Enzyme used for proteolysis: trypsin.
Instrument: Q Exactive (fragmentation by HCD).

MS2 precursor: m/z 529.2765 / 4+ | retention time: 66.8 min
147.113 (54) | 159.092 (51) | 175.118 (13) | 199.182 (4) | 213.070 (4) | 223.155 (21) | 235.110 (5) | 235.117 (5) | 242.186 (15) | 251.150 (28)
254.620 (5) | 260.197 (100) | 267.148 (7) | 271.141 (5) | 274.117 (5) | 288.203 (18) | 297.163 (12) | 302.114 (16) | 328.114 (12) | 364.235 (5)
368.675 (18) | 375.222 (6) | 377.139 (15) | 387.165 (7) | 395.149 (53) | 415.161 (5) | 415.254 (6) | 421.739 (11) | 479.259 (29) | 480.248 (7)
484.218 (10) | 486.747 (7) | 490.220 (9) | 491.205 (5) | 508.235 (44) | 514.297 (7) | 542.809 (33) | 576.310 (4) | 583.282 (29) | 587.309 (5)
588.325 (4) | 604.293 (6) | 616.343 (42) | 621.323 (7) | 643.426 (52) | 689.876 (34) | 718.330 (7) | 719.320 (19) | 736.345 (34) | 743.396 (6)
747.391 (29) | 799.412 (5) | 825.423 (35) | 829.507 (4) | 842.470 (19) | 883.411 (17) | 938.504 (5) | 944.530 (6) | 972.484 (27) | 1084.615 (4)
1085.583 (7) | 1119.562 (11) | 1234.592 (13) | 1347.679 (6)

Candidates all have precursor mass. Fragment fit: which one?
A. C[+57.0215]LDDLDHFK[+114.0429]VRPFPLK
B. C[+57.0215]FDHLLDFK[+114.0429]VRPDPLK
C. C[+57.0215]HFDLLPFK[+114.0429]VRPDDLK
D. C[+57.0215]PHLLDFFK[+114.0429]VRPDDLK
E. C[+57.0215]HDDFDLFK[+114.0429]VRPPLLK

D, sequence C[+57.0215]PHLLDFFK[+114.0429]VRPDDLK. Compare the matched b and y ions: 3 for A, 2 for B, 11 for C, 19 for D and 2 for E.

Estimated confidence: 0.99
Fragment matches: 260.197 is y2 | 147.113 is y1 | 395.149 is b3 | 508.235 is b4 | 616.343 is y9^2 | 736.345 is b6 | 689.876 is y10^2 | 542.809 is y8^2 | 747.391 is y11^2 | 479.259 is int. HLLD | 251.150 is int. HL | 223.155 is int. HL-CO | 842.470 is y7 | 368.675 is b6^2 | 883.411 is b7 | 242.186 is y2-H2O | 377.139 is b3-H2O | 328.114 is int. PDD | 421.739 is y7^2 | 484.218 is int. RPDD | 490.220 is b4-H2O | 621.323 is b5 | 718.330 is b6-H2O | 375.222 is y3 | 743.396 is y6 | 364.235 is int. HLL | 587.309 is y5 | 235.117 is int. PH | 254.620 is b4^2 | 576.310 is int. PHLLD | 1084.615 is y8